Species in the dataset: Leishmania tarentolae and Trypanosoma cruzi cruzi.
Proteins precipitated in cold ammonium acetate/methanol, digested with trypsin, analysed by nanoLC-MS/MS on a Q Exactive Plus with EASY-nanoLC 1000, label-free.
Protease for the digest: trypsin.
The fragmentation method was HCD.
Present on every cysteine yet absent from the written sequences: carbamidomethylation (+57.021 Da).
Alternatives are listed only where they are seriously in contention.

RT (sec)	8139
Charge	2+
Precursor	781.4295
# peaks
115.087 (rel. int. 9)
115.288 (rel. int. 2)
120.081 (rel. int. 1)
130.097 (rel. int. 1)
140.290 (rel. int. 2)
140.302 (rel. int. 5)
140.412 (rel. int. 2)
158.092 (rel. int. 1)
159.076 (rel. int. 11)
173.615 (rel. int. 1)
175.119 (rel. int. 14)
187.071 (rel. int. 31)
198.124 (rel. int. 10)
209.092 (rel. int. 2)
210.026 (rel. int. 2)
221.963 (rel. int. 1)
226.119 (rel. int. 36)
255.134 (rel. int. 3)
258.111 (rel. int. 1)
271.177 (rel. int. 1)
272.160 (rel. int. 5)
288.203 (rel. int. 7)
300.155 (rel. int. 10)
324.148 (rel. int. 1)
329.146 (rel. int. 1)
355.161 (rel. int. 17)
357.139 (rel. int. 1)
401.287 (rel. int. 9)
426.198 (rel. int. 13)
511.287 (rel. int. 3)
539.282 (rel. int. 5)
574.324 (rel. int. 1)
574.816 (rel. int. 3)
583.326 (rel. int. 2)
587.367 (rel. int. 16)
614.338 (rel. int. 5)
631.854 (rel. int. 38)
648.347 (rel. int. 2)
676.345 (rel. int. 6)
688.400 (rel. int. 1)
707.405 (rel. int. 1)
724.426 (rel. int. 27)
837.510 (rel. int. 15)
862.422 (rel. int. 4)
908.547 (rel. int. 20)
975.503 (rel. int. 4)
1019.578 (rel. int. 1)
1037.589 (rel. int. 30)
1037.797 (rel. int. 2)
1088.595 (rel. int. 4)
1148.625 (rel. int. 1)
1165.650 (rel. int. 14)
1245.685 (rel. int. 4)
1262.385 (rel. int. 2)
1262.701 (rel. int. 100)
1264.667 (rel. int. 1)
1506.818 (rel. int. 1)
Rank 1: DAIPQEALHWLLR (prob. 0.99)
Modifications: none | Elemental formula: C72H112N20O19 | Mass error: +2.0 ppm | Backbone bonds with an ion: 11 of 12 | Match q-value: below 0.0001 | Source protein: Uncharacterized protein (LtaPh_2409100, A0A640KI98) | Residues: 152-164 | Neutral mass: 1560.844 Da | Residues the ladder does not order: D1-A2
Peak labels: 1262.701 = y10+ | 631.854 = y10++ | 226.119 = internal-PQ | 187.071 = b2+ | 1037.589 = y8+ | 724.426 = y5+ | 908.547 = y7+ | 355.161 = internal-PQE | 587.367 = y4+ | 837.510 = y6+ | 1165.650 = y9+ | 175.119 = y1+ | 426.198 = internal-PQEA | 159.076 = a2+ | 198.124 = internal-PQ-CO | 300.155 = b3+ | 401.287 = y3+ | 288.203 = y2+ | 676.345 = internal-PQEALH | 272.160 = a3+ | 539.282 = internal-PQEAL | 1245.685 = y10-NH3+ | 574.816 = y9-NH3++ | 583.326 = y9++ | 1019.578 = y8-H2O+ | 1148.625 = y9-NH3+ | 707.405 = y5-NH3+ | 329.146 = internal-QEA | 324.148 = internal-HW | 688.400 = y11++ | 574.324 = y9-H2O++ | 158.092 = y1-NH3+ | 258.111 = internal-QE | 271.177 = y2-NH3+